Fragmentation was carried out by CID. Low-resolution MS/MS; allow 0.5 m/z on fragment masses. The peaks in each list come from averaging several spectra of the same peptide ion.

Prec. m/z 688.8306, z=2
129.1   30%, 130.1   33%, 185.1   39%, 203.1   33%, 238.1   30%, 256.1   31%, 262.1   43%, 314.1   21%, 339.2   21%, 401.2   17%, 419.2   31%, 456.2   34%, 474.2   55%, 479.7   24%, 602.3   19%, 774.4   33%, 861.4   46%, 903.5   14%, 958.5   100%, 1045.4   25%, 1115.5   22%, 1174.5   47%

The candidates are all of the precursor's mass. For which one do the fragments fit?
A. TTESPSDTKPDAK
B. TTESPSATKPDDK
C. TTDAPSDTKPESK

(B)

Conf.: near certain
Assigned peaks: 958.5 is y9, 474.2 is y4, 1174.5 is y11, 861.4 is y8, 262.1 is y2, 185.1 is b2-H2O, 456.2 is y4-H2O, 774.4 is y7, 203.1 is b2, 130.1 is y1-NH3, 419.2 is b4, 129.1 is y1-H2O, 1045.4 is y10, 479.7 is y9++, 1115.5 is b11, 314.1 is b3-H2O, 602.3 is y5, 401.2 is b4-H2O, 903.5 is b9